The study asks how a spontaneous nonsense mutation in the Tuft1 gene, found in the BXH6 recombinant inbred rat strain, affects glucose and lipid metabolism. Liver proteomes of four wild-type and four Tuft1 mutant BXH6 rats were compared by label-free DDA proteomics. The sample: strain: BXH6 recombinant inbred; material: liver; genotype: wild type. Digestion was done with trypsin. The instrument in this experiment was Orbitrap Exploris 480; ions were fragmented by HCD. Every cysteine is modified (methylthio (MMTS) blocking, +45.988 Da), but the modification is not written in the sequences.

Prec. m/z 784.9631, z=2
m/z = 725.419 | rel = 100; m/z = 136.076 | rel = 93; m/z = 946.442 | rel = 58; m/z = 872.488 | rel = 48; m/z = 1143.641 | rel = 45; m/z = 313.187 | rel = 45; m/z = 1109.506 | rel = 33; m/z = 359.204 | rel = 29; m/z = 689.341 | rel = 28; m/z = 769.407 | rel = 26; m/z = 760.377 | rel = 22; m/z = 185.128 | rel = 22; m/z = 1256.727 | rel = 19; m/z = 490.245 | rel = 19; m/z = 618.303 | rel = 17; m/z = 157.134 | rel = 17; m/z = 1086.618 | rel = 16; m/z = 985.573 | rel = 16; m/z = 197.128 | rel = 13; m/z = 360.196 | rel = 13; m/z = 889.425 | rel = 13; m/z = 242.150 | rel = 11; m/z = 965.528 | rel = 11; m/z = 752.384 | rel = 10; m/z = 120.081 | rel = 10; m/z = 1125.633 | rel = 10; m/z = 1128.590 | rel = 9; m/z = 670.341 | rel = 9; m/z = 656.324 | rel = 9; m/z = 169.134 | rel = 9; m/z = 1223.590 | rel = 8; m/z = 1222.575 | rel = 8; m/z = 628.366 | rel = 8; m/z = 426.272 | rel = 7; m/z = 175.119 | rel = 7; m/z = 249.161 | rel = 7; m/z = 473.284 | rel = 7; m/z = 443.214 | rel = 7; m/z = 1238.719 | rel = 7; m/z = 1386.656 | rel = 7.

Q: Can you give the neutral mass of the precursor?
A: Multiplying (m/z − 1.00728) by 2 gives a neutral mass of 1567.912 Da.

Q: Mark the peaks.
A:
y6 628.37
y7 +P 725.42
y8 +F 872.49
y9 +L 985.57
y10 +T 1086.62
y11 +G 1143.64
y12 +L 1256.73
b2 +AL 185.13
b3 +Q 313.19
b4 +L 426.27
y11-H2O 1125.63
y12-H2O 1238.72
a2 157.13
internal-LQ 242.15
Imm-F 120.08

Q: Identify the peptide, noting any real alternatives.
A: ALQLGTLFPPAEALK
Probability: 99%
Other possibilities: none found

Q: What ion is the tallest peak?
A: Peak m/z 725.419 -> y7: the last 7 residues (PPAEALK), charge 1+.

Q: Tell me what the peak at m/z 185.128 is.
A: The peak at m/z 185.128 comes from b2, that is, the first 2 residues (AL), charge 1+.

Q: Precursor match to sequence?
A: Against the calculated m/z of 784.9560, the error is +9.1 ppm.

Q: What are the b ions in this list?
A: b2, b3 and b4.